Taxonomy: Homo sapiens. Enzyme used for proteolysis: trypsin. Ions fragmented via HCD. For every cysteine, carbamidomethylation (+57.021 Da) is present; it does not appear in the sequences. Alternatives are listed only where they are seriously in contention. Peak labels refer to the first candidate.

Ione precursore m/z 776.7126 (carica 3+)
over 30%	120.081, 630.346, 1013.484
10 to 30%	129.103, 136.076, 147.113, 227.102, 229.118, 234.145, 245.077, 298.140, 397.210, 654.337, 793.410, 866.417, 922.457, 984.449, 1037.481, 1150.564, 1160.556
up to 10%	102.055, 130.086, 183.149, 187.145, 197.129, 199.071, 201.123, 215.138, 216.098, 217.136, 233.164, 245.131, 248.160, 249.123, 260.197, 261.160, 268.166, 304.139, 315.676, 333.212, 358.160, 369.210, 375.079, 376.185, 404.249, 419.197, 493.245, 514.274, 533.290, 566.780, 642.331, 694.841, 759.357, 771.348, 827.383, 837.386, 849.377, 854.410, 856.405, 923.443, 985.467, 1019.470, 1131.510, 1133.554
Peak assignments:
- 147.113: y_1
- 234.145: y_2
- 333.212: y_3
- 404.249: y_4
- 533.290: y_5
- 630.346: y_6
- 315.676: y_6^2
- 793.410: y_7
- 397.210: y_7^2
- 922.457: y_8
- 1037.481: y_9
- 1150.564: y_10
- 129.103: y_1-18
- 130.086: y_1-17
- 1019.470: y_9-18
- 566.780: y_10-18^2
- 654.337: b_6-18
- 866.417: b_8-18
- 1013.484: b_9-18
- 1160.556: b_10-18
- 694.841: b_12-18^2
- 759.357: b_13-18^2
- 201.123: int(LD-28)
- 227.102: int(PE)
- 229.118: int(LD)
- 233.164: int(FL-28)
- 245.077: int(DE)
- 261.160: int(FL)
- 298.140: int(PEA)
- 358.160: int(LDE)
- 376.185: int(FLD)
- 102.055: imm(E)
- 120.081: imm(F)
- 136.076: imm(Y)
Candidates: {"(ac)-PGHPLQPDFFLDEYPEAVSK": "99%"}
Mods: acetylation on the N-terminus; Error: +2.1 ppm; From protein: Hydroxysteroid dehydrogenase-like protein 2 (HSDL2, Q6YN16); Position in protein: 264-283; Stretches of unproven order: P1-F10